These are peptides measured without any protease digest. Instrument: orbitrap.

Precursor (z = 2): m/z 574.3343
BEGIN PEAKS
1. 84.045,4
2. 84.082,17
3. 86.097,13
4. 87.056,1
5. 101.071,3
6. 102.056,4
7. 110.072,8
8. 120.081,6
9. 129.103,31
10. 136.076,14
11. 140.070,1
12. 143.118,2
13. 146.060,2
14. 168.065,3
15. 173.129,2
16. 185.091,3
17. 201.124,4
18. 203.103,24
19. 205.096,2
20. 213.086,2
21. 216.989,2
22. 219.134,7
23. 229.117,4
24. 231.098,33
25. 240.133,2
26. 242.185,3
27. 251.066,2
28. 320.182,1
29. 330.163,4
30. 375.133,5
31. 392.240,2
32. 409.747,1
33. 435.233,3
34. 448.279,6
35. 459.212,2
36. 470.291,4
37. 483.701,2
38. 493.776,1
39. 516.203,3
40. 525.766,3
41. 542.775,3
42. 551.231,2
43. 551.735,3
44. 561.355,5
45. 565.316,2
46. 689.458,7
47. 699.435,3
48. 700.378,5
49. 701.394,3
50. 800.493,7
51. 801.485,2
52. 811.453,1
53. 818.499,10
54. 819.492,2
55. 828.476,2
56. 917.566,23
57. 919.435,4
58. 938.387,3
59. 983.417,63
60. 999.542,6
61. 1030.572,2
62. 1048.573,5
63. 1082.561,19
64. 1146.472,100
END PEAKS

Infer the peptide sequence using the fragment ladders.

The precursor, m/z 574.3343 with charge state 2+, has neutral mass 1146.654 Da.

y series, C-terminal residue first, counted from water plus a proton (19.018):
y2 219.134: +200.116 = a gap (could be L/I + S, or T + V, in either order)
y3 320.182: +101.048 = T
y4 448.279: +128.097 = K
y5 561.355: +113.076 = L/I
y6 689.458: +128.103 = K
y7 818.499: +129.041 = E
y8 917.566: +99.067 = V
Mass difference, last y ion to MH+: 230.10 = a gap (could be E + T, or M + V, in either order)

b ladder as read from the N-terminus, with a proton (1.007) as the base:
b2 231.098: +230.091 = a gap (could be E + T, or M + V, in either order)
b3 330.163: +99.065 = V
b4 459.212: +129.049 = E
b6 700.378: +241.166 = a gap (could be K + L/I, in either order)
b7 828.476: +128.098 = K
b9 1030.572: +202.096 = a gap (could be A + M, or C + V, or T + T, in either order)
(MH+ - H2O) less the final b ion: 99.08 = V

From b 1030.572, y 219.134 and the neutral mass: 101.04 = T

From these steps alone: [230.091]VEKLKTTV. L stands for leucine or isoleucine, which have the same mass.

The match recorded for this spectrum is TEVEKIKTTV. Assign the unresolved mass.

230.091 Da is TE, whose residues add up to 230.090.
Calculated mass 1146.650 Da; observed 1146.654 Da.

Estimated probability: 99%
Peaks accounted for: 219.134 y2 | 320.182 y3 | 448.279 y4 | 561.355 y5 | 689.458 y6 | 818.499 y7 | 409.747 y7²⁺ | 917.566 y8 | 231.098 b2 | 330.163 b3 | 459.212 b4 | 700.378 b6 | 828.476 b7 | 1030.572 b9 | 201.124 y2-H2O | 800.493 y7-H2O | 801.485 y7-NH3 | 213.086 b2-H2O | 811.453 b7-NH3 | 203.103 a2 | 565.316 prec-H2O²⁺ | 84.045 immonium E-H2O | 84.082 immonium K-NH3 | 86.097 immonium L/I | 102.056 immonium E